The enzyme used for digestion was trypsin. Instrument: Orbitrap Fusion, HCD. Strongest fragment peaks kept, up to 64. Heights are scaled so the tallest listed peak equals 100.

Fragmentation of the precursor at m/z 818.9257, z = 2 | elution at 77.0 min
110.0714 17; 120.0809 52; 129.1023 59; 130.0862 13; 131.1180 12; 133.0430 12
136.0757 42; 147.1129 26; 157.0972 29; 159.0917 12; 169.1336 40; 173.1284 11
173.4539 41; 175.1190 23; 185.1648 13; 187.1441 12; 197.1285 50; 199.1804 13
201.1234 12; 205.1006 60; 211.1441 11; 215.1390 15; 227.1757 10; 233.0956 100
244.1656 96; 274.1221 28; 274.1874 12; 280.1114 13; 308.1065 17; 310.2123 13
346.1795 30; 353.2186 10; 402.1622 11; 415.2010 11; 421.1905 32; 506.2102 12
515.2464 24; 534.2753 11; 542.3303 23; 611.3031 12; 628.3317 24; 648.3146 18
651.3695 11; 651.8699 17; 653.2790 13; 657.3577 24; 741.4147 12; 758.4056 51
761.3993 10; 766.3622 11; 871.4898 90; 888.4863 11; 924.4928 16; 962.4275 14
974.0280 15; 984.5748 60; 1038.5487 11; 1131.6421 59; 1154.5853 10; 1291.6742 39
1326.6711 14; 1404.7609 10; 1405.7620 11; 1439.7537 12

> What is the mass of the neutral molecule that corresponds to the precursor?
Mass (neutral) 1635.837 Da, computed as (m/z − 1.00728) × 2.

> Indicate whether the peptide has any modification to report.
Yes. Modification entry: carbamidomethylation on C4.

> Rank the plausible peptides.
TMLC[Carbamidomethyl]FILTDANIPK - 99%

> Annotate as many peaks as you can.
120.0809 is F immonium, 129.1023 is y1-H2O+, 130.0862 is y1-NH3+, 133.0430 is C(cam) immonium, 147.1129 is y1+, 187.1441 is internal LT-CO, 197.1285 is internal LT-H2O, 199.1804 is internal IL-CO, 205.1006 is a2+, 211.1441 is internal IP, 215.1390 is internal LT, 227.1757 is internal IL, 233.0956 is b2+, 244.1656 is y2+, 274.1221 is internal LC[Carbamidomethyl], 280.1114 is internal C[Carbamidomethyl]F-CO, 308.1065 is internal C[Carbamidomethyl]F, 346.1795 is b3+, 402.1622 is internal TDAN, 421.1905 is internal LC[Carbamidomethyl]F, 506.2102 is b4+, 534.2753 is internal LC[Carbamidomethyl]FI, 542.3303 is y5+, 653.2790 is b5+, 657.3577 is y6+, 758.4056 is y7+, 766.3622 is b6+, 871.4898 is y8+, 984.5748 is y9+, 1131.6421 is y10+, 1291.6742 is y11+, 1404.7609 is y12+, 1405.7620 is y12+ 13C

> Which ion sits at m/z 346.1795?
m/z 346.1795, ion b3+, the first 3 residues (TML), charge 1+.

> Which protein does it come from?
Arginine biosynthesis bifunctional protein ArgJ (argJ, A0AA86E0A5, Sulfurospirillum multivorans), residues 188 to 201.